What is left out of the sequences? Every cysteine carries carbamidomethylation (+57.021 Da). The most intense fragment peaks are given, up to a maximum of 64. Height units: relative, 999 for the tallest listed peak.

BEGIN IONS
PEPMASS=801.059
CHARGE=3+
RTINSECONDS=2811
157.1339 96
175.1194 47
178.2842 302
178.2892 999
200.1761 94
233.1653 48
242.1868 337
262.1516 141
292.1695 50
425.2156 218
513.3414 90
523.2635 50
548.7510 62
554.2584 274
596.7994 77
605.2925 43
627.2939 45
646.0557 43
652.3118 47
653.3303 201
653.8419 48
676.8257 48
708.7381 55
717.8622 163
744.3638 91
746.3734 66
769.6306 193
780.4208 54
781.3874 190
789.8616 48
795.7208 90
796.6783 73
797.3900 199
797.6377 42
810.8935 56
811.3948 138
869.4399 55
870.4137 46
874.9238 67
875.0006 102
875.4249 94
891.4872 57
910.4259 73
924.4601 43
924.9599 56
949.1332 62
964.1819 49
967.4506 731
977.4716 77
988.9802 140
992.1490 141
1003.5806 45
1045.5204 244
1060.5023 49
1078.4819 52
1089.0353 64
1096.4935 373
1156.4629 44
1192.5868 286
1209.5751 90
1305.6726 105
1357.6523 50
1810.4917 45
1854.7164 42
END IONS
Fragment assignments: 175.1194 -> y1, 262.1516 -> y2, 425.2156 -> y3, 513.3414 -> b5, 523.2635 -> b11^2, 548.7510 -> y9^2, 554.2584 -> y4, 596.7994 -> b12^2, 605.2925 -> y10^2, 653.3303 -> y5, 717.8622 -> b14^2, 746.3734 -> b15^2, 781.3874 -> y6, 810.8935 -> b16^2, 874.9238 -> b17^2, 875.4249 -> b17^2+i, 910.4259 -> y7, 924.4601 -> b18^2, 924.9599 -> b18^2+i, 967.4506 -> y8, 988.9802 -> b19^2, 1045.5204 -> b11, 1078.4819 -> y9-18, 1096.4935 -> y9, 1192.5868 -> b12, 1209.5751 -> y10, 1305.6726 -> b13
Proposed peptides:
  KATIVN[Deamidated]AGSSDFLEGEQVEYSR (high)
Modifications: deamidation on N6
Formula: C103H161N27O39
Bond coverage: 12 of 21
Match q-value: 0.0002
Observed mass: 2400.155 Da
Order not fixed by the main ion series: K1-V5, N6-D11

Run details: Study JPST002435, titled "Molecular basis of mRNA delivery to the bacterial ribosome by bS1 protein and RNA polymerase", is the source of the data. Species of origin: Escherichia coli. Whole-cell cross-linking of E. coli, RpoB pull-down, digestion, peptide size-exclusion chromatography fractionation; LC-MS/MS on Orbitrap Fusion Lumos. The sample: fraction: peptide SEC fraction 7. Peptides were generated by digestion with trypsin. Fragmentation was carried out by HCD, with Orbitrap Fusion Lumos as the instrument.